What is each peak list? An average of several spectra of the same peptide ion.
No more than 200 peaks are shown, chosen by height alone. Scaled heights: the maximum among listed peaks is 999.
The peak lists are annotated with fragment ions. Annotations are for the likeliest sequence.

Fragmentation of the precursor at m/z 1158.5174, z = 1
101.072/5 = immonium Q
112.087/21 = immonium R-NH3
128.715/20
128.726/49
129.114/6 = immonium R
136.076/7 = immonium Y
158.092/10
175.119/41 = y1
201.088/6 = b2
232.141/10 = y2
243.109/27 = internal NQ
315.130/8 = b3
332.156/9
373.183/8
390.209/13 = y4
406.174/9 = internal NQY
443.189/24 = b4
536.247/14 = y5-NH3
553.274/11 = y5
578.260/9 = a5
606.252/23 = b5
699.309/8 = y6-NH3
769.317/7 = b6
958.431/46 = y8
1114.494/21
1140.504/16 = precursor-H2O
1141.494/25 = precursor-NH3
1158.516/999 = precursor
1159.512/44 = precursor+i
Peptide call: AENQYYGTGR 99%
Chemical formula: C49H71N15O18; Calculated mass: 1157.5102 Da; Intensity explained: 92%; Cleavages seen: 7 of 9; Taxon: Escherichia coli; Order not fixed by the main ion series: A1-E2, G7-T8

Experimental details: In terms of species, the sample is from Escherichia coli. Fragment ions were generated by HCD.